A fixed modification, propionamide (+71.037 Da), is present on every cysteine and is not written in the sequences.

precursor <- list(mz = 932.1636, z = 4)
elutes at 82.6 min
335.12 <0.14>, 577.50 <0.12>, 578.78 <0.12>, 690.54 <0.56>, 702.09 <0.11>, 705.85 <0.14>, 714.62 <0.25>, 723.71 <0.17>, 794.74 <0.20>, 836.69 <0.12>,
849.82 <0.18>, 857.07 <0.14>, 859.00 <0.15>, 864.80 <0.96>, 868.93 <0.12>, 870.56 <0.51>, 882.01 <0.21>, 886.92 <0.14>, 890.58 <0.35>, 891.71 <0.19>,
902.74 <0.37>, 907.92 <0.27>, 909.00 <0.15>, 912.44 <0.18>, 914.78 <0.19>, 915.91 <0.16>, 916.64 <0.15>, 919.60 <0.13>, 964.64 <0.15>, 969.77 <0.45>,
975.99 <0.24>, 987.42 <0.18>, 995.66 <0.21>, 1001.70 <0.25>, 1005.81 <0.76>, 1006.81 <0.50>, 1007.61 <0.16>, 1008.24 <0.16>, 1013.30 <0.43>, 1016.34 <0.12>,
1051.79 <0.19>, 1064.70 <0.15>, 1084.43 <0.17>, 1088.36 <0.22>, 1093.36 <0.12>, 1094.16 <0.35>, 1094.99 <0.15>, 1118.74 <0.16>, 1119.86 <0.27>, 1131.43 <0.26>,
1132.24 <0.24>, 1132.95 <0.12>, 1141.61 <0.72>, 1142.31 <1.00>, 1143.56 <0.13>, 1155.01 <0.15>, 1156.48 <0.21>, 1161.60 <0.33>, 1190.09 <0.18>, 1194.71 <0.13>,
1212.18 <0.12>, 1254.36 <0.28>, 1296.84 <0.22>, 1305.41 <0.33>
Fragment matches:
y3+	335.12
y5+	577.50
y6+	690.54
y8+	890.58
y9+	1005.81
y10+	1118.74
b13++	702.09
b20++	1141.61
b21++	1190.09
b22++	1254.36
b22+++	836.69
b30+++	1131.43
b18-H2O++	1001.70
y8+ isotope	891.71
y9+ isotope	1006.81
Likeliest peptide: RKEAEGTEEGGEEEDDEEM(ox)DPQTIDSLIELSTK
Estimated probability: 0.90
Alternative assignments: none
Modified residues: oxidation on M19
Chemical formula: C150H241N39O69S
Precursor error: -0.4 ppm
Share of listed intensity explained: 29%
From protein: Neurosecretory protein VGF (VGF, O15240)
Organism: Homo sapiens

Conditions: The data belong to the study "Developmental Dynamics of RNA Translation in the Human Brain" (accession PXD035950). Source species: Homo sapiens. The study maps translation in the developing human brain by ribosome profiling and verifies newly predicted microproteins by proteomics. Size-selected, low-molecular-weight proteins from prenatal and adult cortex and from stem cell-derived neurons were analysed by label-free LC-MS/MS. Sample conditions: material: neurons. Protease used: trypsin. Precursors were fragmented using CID; instrument: LTQ Orbitrap Velos. Fragments were measured at unit resolution, so match them within 0.5 m/z.